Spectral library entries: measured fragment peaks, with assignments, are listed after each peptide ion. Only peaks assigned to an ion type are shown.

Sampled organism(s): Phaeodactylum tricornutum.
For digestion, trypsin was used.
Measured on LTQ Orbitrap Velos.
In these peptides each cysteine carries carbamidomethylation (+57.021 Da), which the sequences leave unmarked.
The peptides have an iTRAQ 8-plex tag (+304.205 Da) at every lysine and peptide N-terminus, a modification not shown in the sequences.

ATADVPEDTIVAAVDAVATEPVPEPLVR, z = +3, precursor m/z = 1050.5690
<143.081, 6> <internal AA>,
<175.119, 26> <y1>,
<227.101, 8> <internal PE>,
<274.186, 6> <y2>,
<286.138, 7> <internal ADV>,
<342.130, 14> <internal PED>,
<357.176, 12> <internal AAVD>,
<443.175, 8> <internal PEDT>,
<477.292, 6> <b2>,
<484.324, 28> <y4>,
<663.362, 18> <b4>,
<710.419, 34> <y6>,
<762.428, 83> <b5>,
<906.540, 100> <y8>,
<1035.576, 13> <y9>,
<1103.546, 8> <b8>,
<1136.631, 40> <y10>,
<1186.592, 16> <b9-18>,
<1189.652, 10> <y11-18>,
<1204.591, 23> <b9>,
<1207.662, 36> <y11>,
<1306.736, 11> <y12>,
<1307.746, 16> <y12 isotope>,
<1317.677, 23> <b10>,
<1377.781, 9> <y13>,
<1416.747, 16> <b11>,
<1487.764, 8> <b12>,
<1492.802, 13> <y14>,
<1493.797, 15> <y14 isotope>
Estimated confidence: 0.99

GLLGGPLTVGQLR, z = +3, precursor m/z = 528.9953
<127.087, 5> <internal GP-28>,
<155.081, 7> <internal GP>,
<171.112, 3> <internal LG>,
<173.129, 6> <internal TV-28>,
<175.119, 18> <y1>,
<183.149, 20> <internal PL-28>,
<186.087, 3> <internal GQ>,
<201.123, 3> <internal TV>,
<211.144, 7> <internal PL>,
<212.103, 4> <internal GGP>,
<271.176, 5> <y2-17>,
<288.204, 4> <y2>,
<294.181, 7> <internal PLT-18>,
<312.192, 6> <internal PLT>,
<362.232, 29> <b1>,
<416.260, 4> <y3>,
<433.266, 9> <y8-18^2>,
<442.273, 4> <y8^2>,
<447.321, 23> <a2>,
<456.258, 5> <y4-17>,
<473.283, 62> <y4>,
<475.315, 73> <b2>,
<560.407, 5> <a3>,
<572.352, 47> <y5>,
<588.399, 17> <b3>,
<645.422, 21> <b4>,
<655.394, 3> <y6-18>,
<673.398, 88> <y6>,
<702.442, 100> <b5>,
<768.469, 4> <y7-18>,
<786.482, 25> <y7>,
<865.519, 3> <y8-18>,
<883.537, 16> <y8>,
<912.583, 5> <b7>,
<940.553, 5> <y9>,
<979.567, 4> <y10-18>,
<995.614, 6> <b8-18>,
<997.580, 15> <y10>
Estimated confidence: 0.99

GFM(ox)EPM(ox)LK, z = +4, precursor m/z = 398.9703
<102.055, 13> <E immonium>,
<282.703, 6> <y2^2>,
<305.209, 16> <intact tag>,
<362.231, 55> <b1>,
<372.749, 10> <y4-64^2>,
<404.747, 37> <y4^2>,
<451.315, 100> <y1>,
<481.306, 9> <a2>,
<509.299, 40> <b2>,
<564.399, 41> <y2>,
<656.329, 9> <b3>,
<744.488, 7> <y4-64>,
<785.378, 19> <b4>,
<808.488, 9> <y4>
Estimated confidence: 0.99

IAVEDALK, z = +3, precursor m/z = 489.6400
<102.055, 6> <E immonium>,
<157.133, 2> <internal AL-28>,
<185.129, 2> <internal AL>,
<187.071, 2> <internal DA>,
<227.066, 2> <internal ED-18>,
<229.118, 2> <internal VE>,
<245.077, 8> <internal ED>,
<282.703, 15> <y2^2>,
<300.155, 2> <internal AVE>,
<305.209, 6> <intact tag>,
<316.114, 3> <internal EDA>,
<344.145, 6> <internal VED>,
<375.734, 2> <y4^2>,
<415.182, 5> <internal AVED>,
<418.293, 16> <b1>,
<451.314, 100> <y1>,
<461.339, 2> <a2>,
<564.398, 39> <y2>,
<588.398, 30> <b3>,
<635.435, 8> <y3>,
<717.441, 8> <b4>,
<750.462, 13> <y4>,
<832.469, 29> <b5>,
<861.495, 2> <y5-18>,
<879.505, 6> <y5>,
<903.505, 43> <b6>
Estimated confidence: 0.99

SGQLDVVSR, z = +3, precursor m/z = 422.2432
<101.071, 15> <Q immonium>,
<175.119, 35> <y1>,
<245.125, 9> <y2-17>,
<262.150, 17> <y2>,
<361.220, 43> <y3>,
<392.242, 35> <b1>,
<449.263, 27> <b2>,
<460.289, 50> <y4>,
<549.325, 14> <a3>,
<575.315, 100> <y5>,
<577.321, 87> <b3>,
<688.400, 27> <y6>,
<805.432, 30> <b5>
Estimated confidence: 0.99

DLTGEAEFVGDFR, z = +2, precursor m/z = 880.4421
<102.055, 1> <E immonium>,
<112.087, 2> <R-17 immonium>,
<157.097, 1> <internal VG>,
<158.092, 3> <y1-17>,
<175.119, 16> <y1>,
<305.161, 8> <y2-17>,
<305.210, 3> <intact tag>,
<322.187, 100> <y2>,
<419.200, 3> <y3-18>,
<420.237, 33> <b1>,
<437.214, 4> <y3>,
<477.208, 2> <y4-17>,
<494.235, 2> <y4>,
<505.325, 2> <a2>,
<533.321, 5> <b2>,
<593.301, 1> <y5>,
<616.357, 1> <b3-18>,
<634.368, 2> <b3>,
<691.389, 2> <b4>,
<740.371, 3> <y6>,
<792.434, 2> <a5>,
<802.427, 1> <b5-18>,
<820.430, 6> <b5>,
<891.472, 4> <b6>,
<940.450, 2> <y8>,
<1020.512, 6> <b7>,
<1126.507, 3> <y10>,
<1167.577, 2> <b8>,
<1227.564, 2> <y11>,
<1340.640, 4> <y12>,
<1438.682, 2> <b11>
Estimated confidence: 0.99